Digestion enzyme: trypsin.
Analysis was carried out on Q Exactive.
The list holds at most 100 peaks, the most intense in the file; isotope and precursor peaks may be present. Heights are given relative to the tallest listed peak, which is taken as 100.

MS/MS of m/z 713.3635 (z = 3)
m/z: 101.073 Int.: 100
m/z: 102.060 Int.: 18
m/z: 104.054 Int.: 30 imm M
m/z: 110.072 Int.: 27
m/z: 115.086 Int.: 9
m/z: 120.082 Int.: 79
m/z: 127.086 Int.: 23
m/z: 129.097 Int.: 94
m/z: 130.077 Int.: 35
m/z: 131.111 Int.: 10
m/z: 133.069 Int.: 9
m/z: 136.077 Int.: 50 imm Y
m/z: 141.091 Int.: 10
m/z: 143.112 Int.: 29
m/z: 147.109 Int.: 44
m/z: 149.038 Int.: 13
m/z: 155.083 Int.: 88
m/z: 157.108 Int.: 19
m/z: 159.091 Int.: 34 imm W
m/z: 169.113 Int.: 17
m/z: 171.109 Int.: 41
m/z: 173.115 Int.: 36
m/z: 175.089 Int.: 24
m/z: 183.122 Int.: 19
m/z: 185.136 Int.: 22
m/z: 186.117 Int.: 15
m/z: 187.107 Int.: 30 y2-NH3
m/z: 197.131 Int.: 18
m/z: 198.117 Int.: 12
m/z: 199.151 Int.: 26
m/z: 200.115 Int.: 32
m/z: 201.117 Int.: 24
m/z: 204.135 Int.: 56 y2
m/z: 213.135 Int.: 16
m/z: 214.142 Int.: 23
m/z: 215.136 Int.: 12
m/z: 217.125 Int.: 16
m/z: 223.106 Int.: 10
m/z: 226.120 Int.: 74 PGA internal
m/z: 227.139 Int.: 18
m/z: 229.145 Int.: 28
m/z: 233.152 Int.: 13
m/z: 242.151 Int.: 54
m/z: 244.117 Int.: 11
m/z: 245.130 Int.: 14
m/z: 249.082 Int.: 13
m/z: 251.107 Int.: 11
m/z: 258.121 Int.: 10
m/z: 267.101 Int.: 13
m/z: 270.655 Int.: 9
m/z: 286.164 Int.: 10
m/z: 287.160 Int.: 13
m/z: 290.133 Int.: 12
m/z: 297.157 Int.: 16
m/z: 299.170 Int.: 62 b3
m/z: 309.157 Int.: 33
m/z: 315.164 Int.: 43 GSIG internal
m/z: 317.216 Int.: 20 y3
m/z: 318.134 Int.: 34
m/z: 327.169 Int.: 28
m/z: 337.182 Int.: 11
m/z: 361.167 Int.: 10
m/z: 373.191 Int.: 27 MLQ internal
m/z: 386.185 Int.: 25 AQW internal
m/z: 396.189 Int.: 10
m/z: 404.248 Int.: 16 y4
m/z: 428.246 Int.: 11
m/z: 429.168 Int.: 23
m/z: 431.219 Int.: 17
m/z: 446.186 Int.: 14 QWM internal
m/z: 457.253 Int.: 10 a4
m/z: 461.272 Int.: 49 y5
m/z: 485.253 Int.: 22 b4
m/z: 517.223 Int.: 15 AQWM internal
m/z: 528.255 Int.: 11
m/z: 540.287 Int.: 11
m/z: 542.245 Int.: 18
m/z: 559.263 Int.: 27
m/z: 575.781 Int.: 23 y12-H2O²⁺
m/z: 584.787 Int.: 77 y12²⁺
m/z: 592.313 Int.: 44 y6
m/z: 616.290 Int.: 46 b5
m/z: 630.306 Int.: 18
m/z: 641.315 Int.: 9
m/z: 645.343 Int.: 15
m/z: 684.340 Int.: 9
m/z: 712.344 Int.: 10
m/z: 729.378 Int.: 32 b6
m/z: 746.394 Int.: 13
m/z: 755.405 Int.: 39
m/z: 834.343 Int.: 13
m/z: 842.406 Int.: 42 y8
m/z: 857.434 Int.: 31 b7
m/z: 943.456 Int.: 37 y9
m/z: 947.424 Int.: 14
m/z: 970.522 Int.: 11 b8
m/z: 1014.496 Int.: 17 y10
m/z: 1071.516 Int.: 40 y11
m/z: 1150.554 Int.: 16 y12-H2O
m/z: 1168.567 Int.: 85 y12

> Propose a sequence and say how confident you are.
VAQWMLQIPGATSYMGSIGK (very high)

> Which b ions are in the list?
b3, b4, b5, b6, b7 and b8.

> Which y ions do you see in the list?
y2, y3, y4, y5, y6, y8, y9, y10, y11 and y12.